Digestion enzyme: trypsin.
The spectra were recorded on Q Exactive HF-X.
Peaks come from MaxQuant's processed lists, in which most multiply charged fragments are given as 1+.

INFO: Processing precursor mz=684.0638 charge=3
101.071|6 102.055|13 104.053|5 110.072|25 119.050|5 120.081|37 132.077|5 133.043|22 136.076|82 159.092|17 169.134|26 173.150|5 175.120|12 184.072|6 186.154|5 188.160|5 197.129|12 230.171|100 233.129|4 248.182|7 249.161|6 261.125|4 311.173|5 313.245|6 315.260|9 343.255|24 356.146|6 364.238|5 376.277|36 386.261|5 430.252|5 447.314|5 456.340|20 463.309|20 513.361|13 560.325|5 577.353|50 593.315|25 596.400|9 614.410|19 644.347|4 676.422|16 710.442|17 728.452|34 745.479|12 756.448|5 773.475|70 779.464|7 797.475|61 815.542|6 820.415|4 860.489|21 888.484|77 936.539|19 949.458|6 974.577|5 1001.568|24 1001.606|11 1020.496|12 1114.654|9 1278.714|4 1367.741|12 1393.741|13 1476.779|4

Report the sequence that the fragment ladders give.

Precursor m/z = 684.0638, charge = 3+, neutral mass = 2049.170 Da.

Series: y; read from: C-terminus; start: water plus a proton (19.018):
y1 376.277: +357.259 = K(+229.16)
y2 463.309: +87.032 = S
y3 577.353: +114.044 = N
y4 676.422: +99.069 = V
y5 773.475: +97.053 = P
y6 936.539: +163.064 = Y
Step from the final y ion to the whole peptide (MH+): 1113.64 = a gap, not read here

b ladder, starting at 1.007 for a proton, read from the N-terminus:
b1 343.255: +342.248 = L/I with the terminal +229.16
b2 456.340: +113.085 = L/I
b3 513.361: +57.021 = G
b4 614.410: +101.049 = T
b5 728.452: +114.042 = N
b6 888.484: +160.032 = C(+57.02)
b7 1001.568: +113.084 = L/I
b8 1114.654: +113.086 = L/I

Spectrum assigned to [TMT6plex]-LIGTNC[Carbamidomethyl]IIYPVNSK[TMT6plex] (calc. 2049.170 Da). The mass differences alone cannot distinguish L from I.

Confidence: very strong
Ions assigned:
230.171	intact tag
136.076	Imm-Y
888.484	b6
773.475	y5
577.353	y3
376.277	y1
728.452	b5
169.134	int. PV-CO
1001.568	b7
343.255	b1
133.043	Imm-C(cam)
860.489	a6
463.309	y2
456.340	b2
936.539	y6
614.410	b4
710.442	b5-H2O
676.422	y4
513.361	b3
197.129	int. PV
315.260	a1
1114.654	b8
596.400	b4-H2O
311.173	int. PVN
756.448	y5-NH3
560.325	y3-NH3
233.129	int. YP-CO
261.125	int. YP